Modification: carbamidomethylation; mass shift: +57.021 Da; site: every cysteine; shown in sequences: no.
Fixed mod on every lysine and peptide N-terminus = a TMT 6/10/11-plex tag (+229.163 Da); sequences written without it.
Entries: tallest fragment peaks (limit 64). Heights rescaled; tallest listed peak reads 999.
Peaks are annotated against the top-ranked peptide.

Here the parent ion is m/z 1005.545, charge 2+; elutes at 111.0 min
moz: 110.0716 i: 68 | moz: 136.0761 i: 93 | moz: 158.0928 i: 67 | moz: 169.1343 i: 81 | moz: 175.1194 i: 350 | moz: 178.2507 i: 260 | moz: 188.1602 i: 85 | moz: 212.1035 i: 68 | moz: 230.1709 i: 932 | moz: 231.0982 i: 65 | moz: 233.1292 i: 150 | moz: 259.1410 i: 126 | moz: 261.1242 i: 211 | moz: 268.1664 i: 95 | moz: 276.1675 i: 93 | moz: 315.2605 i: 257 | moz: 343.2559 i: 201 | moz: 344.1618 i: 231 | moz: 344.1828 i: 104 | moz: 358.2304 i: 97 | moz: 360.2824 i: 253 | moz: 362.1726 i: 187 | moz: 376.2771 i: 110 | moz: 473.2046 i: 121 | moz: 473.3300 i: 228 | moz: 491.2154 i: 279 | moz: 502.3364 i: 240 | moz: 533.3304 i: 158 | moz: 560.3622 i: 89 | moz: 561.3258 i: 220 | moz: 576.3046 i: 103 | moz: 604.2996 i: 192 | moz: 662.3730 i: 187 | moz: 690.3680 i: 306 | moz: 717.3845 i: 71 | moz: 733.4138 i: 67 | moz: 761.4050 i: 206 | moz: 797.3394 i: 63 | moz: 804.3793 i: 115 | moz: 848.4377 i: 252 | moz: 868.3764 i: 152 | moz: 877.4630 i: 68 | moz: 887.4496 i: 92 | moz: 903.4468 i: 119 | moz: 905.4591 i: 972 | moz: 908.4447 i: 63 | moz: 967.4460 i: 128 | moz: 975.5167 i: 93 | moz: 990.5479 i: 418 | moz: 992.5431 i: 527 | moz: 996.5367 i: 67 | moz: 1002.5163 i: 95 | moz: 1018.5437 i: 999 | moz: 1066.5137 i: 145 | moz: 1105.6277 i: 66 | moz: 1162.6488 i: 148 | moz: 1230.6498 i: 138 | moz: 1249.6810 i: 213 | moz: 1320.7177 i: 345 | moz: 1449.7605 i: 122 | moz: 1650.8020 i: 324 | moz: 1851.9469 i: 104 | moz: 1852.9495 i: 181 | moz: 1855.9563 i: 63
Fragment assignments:
- 175.1194: y1
- 276.1675: y2
- 502.3364: y4
- 992.5431: y8
- 1105.6277: y9
- 1162.6488: y10
- 1249.6810: y11
- 1320.7177: y12
- 1449.7605: y13
- 343.2559: b1
- 561.3258: b2
- 690.3680: b3
- 761.4050: b4
- 848.4377: b5
- 905.4591: b6
- 1018.5437: b7
- 158.0928: y1-NH3
- 259.1410: y2-NH3
- 975.5167: y8-NH3
- 1650.8020: y14-NH3
- 887.4496: b6-H2O
- 315.2605: a1
- 533.3304: a2
- 662.3730: a3
- 733.4138: a4
- 877.4630: a6
- 990.5479: a7
- 996.5367: precursor-H2O 2+
- 231.0982: int(TE)
- 233.1292: int(PY-CO)
- 261.1242: int(PY)
- 268.1664: int(GIP)
- 344.1618: int(PYT-H2O)
- 344.1828: int(TEL)
- 362.1726: int(PYT)
- 491.2154: int(PYTE)
- 604.2996: int(PYTEL)
- 717.3845: int(PYTELI)
- 136.0761: immonium Y
- 230.1709: intact tag
Proposed sequence: LW[Dioxidation]EASGIPYTELITR
How sure: 0.90
Mods: dioxidation on W2
Chemical formula: C89[13C]4H145N20[15N]O28
Calculated mass: 2009.0672 Da
Explained intensity: 77%
Bond coverage: 10 of 14
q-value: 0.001
Source protein: D-alanine--D-alanine ligase (ddl, B8FWD5)
Residues: 328-342
Species: Desulfitobacterium hafniense
Neutral mass: 2009.075 Da
Order not shown by the fragments: P8-E11

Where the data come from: Sample origin: Desulfitobacterium hafniense DCB-2. Sample conditions: strain: DCB-2; material: cells; extract: OFF-Gel peptide fraction; fraction: 02. Protease for the digest: trypsin. The fragmentation method was HCD, and the measurements were made on Orbitrap Fusion Lumos.